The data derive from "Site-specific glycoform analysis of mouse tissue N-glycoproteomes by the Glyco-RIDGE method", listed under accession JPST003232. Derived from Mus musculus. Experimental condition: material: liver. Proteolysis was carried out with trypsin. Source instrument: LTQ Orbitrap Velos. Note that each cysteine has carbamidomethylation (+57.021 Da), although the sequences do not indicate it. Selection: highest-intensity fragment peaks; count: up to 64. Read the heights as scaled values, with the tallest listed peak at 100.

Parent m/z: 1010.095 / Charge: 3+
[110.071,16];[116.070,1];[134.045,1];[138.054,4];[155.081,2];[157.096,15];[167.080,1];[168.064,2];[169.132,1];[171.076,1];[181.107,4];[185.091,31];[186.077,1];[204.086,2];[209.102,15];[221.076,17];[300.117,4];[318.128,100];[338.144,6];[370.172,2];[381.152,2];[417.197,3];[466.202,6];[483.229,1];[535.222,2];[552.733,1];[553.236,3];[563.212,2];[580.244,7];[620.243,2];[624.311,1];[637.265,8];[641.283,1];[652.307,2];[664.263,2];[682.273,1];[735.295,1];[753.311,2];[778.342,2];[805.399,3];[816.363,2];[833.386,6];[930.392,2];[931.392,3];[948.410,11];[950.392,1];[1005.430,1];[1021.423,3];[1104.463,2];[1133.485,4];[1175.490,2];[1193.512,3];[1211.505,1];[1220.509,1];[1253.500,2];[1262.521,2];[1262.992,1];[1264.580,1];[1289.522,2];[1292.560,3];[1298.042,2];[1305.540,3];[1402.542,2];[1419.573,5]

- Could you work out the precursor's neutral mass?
  Take the m/z, subtract 1.00728, multiply what remains by 3, and you get 3027.263 Da.

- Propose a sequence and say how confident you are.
  HAEQNGPVDGQGDNPGSQAAEHGADTAVPSD
Confidence: 0.90

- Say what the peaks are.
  {"110.071": "Imm-H", "134.045": "y1", "155.081": "int. GP", "157.096": "int. PS-CO", "167.080": "int. PS-H2O", "181.107": "a2", "185.091": "int. PS", "209.102": "b2", "221.076": "y2", "300.117": "y3-H2O", "318.128": "y3", "338.144": "b3", "370.172": "int. PGSQ", "381.152": "int. HGAD", "417.197": "y4", "466.202": "b4", "563.212": "b5-NH3", "580.244": "b5", "620.243": "b6-NH3", "637.265": "b6", "816.363": "b8-NH3", "833.386": "b8", "930.392": "b19(2+)", "931.392": "b9-NH3", "948.410": "b9", "1005.430": "b10", "1021.423": "b21-H2O(2+)", "1133.485": "b11", "1211.505": "b25-H2O(2+)", "1220.509": "b25(2+)", "1262.521": "b26-NH3(2+)", "1298.042": "b27-NH3(2+)", "1305.540": "b13", "1402.542": "b14-NH3", "1419.573": "b14"}